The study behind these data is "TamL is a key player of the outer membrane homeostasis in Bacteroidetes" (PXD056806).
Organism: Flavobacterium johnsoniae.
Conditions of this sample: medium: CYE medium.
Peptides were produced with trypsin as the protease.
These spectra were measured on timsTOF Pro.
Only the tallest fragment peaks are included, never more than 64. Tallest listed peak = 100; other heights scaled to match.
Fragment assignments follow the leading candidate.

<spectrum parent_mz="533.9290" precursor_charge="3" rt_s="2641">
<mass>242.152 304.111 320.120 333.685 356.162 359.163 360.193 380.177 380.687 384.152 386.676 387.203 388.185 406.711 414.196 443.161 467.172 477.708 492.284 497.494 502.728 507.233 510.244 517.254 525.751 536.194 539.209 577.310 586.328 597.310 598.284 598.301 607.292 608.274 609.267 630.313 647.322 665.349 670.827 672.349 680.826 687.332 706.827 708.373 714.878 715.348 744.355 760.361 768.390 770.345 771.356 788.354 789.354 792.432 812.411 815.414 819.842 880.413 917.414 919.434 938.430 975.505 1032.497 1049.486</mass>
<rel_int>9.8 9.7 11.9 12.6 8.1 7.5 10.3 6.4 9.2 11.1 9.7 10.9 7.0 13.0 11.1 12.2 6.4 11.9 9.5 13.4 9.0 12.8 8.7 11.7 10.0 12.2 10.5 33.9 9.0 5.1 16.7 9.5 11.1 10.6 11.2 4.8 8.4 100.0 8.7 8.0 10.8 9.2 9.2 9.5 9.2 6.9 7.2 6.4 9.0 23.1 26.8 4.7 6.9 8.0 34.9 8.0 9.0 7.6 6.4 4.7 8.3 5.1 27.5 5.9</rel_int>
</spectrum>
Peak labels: 665.349 y6 | 812.411 y7 | 406.711 y7²⁺ | 1032.497 y9 | 598.284 y10²⁺ | 242.152 b2 | 788.354 b6 | 387.203 b3-H2O | 388.185 b3-NH3 | 607.292 b5-H2O | 608.274 b5-NH3 | 770.345 b6-H2O | 917.414 b7-H2O | 760.361 a6 | 304.111 internal-SDT | 384.152 internal-YYG
Leading candidate: QIYYGYFSSDTKK, probability 90%
Calculated mass: 1598.7617 Da
Precursor mass error: +2.2 ppm
Cleavages seen: 5 of 12
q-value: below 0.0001
Protein: Copper homeostasis protein (Lipoprotein) (SAMN05444388_11276, A0A1M5TX98)
Position in protein: 126-138
Species: Flavobacterium johnsoniae
Stretches of unproven order: Q1-I2, G5-Y6, S8-K13